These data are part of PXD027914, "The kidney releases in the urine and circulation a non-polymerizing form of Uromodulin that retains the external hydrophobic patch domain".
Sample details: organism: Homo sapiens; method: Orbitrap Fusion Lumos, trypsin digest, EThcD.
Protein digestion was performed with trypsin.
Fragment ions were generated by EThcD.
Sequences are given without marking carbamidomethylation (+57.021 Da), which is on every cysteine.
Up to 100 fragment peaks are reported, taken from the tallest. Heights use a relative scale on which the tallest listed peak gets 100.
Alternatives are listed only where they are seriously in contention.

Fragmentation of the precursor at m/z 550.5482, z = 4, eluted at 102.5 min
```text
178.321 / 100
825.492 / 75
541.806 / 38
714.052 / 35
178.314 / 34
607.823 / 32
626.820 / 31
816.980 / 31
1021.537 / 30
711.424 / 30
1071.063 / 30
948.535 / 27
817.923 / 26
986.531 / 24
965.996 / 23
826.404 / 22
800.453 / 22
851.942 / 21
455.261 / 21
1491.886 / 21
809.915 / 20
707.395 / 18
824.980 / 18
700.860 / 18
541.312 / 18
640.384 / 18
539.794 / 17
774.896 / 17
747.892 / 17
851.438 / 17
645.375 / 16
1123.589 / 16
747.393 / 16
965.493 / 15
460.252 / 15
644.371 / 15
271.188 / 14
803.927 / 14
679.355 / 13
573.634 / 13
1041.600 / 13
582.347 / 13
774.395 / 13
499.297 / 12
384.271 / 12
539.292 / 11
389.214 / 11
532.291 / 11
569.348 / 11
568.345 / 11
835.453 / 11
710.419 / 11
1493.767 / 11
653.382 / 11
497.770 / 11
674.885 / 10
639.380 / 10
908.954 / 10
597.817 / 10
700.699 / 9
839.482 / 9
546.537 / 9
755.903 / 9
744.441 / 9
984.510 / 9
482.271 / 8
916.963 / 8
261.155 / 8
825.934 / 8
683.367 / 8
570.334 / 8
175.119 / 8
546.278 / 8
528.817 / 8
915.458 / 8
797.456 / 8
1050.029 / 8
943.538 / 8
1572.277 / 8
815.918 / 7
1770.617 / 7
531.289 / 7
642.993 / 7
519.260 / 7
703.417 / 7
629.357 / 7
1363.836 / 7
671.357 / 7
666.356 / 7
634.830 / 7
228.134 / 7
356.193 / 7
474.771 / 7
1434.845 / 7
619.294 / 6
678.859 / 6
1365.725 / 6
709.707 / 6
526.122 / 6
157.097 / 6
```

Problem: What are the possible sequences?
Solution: RPIDAHQLEHWFANPLVR, probability 0.90

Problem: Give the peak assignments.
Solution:
c10++: 607.823
z10++: 626.820
c17++: 1021.537
c8+: 948.535
z8+: 986.531
z16++ 13C: 965.996
z7+: 800.453
z14++ 13C: 851.942
c13++: 809.915
c6+: 707.395
c11++: 700.860
c12++ 13C: 774.896
z12++ 13C: 747.892
z14++: 851.438
z9+: 1123.589
z12++: 747.393
z16++: 965.493
c2+: 271.188
z5+: 582.347
c12++: 774.395
c4+: 499.297
c3+: 384.271
c9++: 539.292
c7+: 835.453
z12+: 1493.767
z6+: 653.382
z15++: 908.954
b4+: 482.271
y15++: 916.963
z11++: 683.367
c5+: 570.334
y1+: 175.119
c15++: 915.458
z13++: 815.918
y10++: 634.830
c8++: 474.771
z11+: 1365.725